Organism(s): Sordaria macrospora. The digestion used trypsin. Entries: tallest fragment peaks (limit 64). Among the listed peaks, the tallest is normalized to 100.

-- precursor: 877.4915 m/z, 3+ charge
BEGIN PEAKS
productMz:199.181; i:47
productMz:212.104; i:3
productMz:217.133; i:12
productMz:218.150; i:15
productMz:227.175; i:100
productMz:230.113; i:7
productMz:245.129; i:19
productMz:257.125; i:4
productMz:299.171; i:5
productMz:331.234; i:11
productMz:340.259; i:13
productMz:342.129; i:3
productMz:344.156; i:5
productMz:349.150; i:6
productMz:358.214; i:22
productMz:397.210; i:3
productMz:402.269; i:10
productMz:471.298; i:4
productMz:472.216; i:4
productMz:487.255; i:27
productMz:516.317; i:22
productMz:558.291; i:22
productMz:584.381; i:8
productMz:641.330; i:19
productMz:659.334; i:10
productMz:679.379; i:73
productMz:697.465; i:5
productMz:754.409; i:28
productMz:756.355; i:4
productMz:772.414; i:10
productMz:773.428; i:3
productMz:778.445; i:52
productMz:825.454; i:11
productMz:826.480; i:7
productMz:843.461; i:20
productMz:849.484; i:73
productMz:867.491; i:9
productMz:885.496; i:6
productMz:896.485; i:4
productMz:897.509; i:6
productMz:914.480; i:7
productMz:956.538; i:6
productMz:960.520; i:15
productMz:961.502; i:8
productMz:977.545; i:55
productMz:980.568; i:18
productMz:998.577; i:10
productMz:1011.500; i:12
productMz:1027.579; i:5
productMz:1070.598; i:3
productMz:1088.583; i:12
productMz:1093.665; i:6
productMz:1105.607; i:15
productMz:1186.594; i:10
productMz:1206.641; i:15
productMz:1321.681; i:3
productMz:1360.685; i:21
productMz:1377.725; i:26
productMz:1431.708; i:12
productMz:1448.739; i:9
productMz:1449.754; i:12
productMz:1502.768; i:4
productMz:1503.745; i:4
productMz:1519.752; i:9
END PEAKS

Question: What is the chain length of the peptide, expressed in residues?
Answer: Residue count: 25.

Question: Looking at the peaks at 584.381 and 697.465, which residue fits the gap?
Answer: Peak-to-peak difference 113.084; matches leucine or isoleucine (L/I), residue mass 113.084.

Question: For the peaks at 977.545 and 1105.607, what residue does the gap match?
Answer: Gap of 128.062 observed, consistent with residue mass 128.059 for glutamine (Q).

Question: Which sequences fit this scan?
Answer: LLLPFLEATLAAGNTQQAVYNALAK (confidence 99%)

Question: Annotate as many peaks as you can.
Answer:
199.181 → a2
212.104 → internal TQ-H2O
217.133 → internal PF-CO
218.150 → y2
227.175 → b2
230.113 → internal TQ
245.129 → internal PF
257.125 → internal QQ
299.171 → internal QAV
331.234 → y3
340.259 → b3
344.156 → internal NTQ
349.150 → internal YNA
358.214 → internal LPF
402.269 → y4
471.298 → internal LLPF
472.216 → internal NTQQ
487.255 → internal PFLE
516.317 → y5
558.291 → internal PFLEA
584.381 → b5
679.379 → y6
697.465 → b6
778.445 → y7
849.484 → y8
960.520 → y9-NH3
977.545 → y9
1088.583 → y10-NH3
1093.665 → b10-H2O
1105.607 → y10
1206.641 → y11
1360.685 → y13-NH3
1377.725 → y13
1431.708 → y14-NH3
1448.739 → y14
1449.754 → y14 M+1
1502.768 → y15-NH3

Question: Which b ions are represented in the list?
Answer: b2, b3, b5 and b6.

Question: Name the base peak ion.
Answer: m/z 227.175 is identified as b2, representing the first 2 residues (LL), charge 1+.

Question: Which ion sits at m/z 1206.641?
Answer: At m/z 1206.641 the ion is y11, which denotes the last 11 residues (TQQAVYNALAK), charge 1+.

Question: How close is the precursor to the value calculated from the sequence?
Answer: Against the calculated m/z of 877.4899, the error is +1.8 ppm.